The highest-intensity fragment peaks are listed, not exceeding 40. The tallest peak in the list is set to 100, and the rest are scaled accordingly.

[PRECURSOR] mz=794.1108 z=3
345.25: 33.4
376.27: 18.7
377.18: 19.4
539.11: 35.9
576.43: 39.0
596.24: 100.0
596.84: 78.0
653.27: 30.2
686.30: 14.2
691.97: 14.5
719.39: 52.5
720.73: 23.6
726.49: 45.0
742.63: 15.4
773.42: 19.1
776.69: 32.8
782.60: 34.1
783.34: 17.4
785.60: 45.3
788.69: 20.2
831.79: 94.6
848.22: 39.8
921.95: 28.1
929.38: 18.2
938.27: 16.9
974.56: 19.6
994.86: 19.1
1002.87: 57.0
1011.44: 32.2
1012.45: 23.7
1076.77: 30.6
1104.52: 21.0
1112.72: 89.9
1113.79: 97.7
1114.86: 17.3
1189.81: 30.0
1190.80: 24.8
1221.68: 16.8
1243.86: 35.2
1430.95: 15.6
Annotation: 376.27 y1, 377.18 b1, 539.11 y6^2 or b5^2, 576.43 a3, 596.24 b6^2, 653.27 b7^2 or y8^2, 686.30 y3, 719.39 b4, 726.49 b8^2, 831.79 y9^2, 848.22 b10^2, 921.95 b11^2, 929.38 y5, 1002.87 y12^2, 1076.77 b5 or y6, 1189.81 y7, 1190.80 y7 M+1
ID: (+229.16)-FLNDK(+229.16)DIFENFYK(+229.16)
P(correct): 99%
Molecular formula: C105[13C]12H173N20[15N]3O29; Mass error: +0.9 ppm; Matched intensity: 48%; Protein: Eukaryotic translation initiation factor 3 subunit E (PAPYR_4895, A0ABQ8UM88); Organism: Paratrimastix pyriformis; Residues the ladder does not order: L2-D4, K5-D6, I7-F8, E9-N10

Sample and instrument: The sample material stems from Paratrimastix pyriformis. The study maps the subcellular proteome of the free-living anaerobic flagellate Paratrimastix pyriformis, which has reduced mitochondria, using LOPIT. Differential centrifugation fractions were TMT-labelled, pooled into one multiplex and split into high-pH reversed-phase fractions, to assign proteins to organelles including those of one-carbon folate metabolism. Enzyme used for proteolysis: trypsin. MS/MS on Orbitrap Fusion, fragmentation by CID. Fragment masses are of low resolution, good to about 0.5 m/z.